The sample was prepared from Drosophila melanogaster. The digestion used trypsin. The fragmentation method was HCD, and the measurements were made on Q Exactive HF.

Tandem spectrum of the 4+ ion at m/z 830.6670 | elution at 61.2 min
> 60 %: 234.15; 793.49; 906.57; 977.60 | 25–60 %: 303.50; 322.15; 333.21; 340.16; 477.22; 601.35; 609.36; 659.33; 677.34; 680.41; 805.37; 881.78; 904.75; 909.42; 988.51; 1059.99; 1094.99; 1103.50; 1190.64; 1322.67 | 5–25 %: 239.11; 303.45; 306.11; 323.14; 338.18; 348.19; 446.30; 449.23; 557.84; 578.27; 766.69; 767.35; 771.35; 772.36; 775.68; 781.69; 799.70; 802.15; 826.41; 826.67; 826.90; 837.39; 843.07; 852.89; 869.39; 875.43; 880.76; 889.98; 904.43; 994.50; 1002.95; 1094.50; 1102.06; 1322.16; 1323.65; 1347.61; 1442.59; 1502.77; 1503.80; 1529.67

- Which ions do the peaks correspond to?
  234.15 = y2 +SK | 333.21 = y3 +V | 446.30 = y4 +L | 609.36 = y5 +Y | 680.41 = y6 +A | 793.49 = y7 +I | 906.57 = y8 +I | 977.60 = y9 +A | 557.84 = y10++ +H | 601.35 = y11++ +S | 889.98 = y15++ | 1102.06 = y19++ | 1322.16 = y23++ | 881.78 = y23+++ | 340.16 = b3 +NPQ | 477.22 = b4 +H | 239.11 = b4++ | 578.27 = b5 +T | 677.34 = b6 +V | 875.43 = b8 +PT | 1347.61 = b12 | 771.35 = b14++ +GH | 852.89 = b15++ +Y | 909.42 = b16++ +I | 1059.99 = b18++ +WD | 1103.50 = b19++ +S | 781.69 = b20+++ +H | 805.37 = b21+++ +A | 843.07 = b22+++ +I | 880.76 = b23+++ +I | 904.43 = b24+++ +A | 322.15 = b3-H2O | 323.14 = b3-NH3 | 659.33 = b6-H2O | 1094.50 = b19-H2O++ | 1094.99 = b19-NH3++ | 449.23 = a4 | 826.41 = p-NH3++++ | 338.18 = internal HTV | 348.19 = internal IAY | 826.67 = p-NH3++++ M+1 | 1322.67 = y23++ M+1

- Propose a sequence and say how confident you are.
  NPQHTVPTLEDDGHYIWDSHAIIAYLVSK
P(correct): 99%
Close rivals: none close

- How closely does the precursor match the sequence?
  m/z calculated: 830.6650. Resulting error: +2.4 ppm.

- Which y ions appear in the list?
  y2, y3, y4, y5, y6, y7, y8, y9, y10, y11, y15, y19 and y23.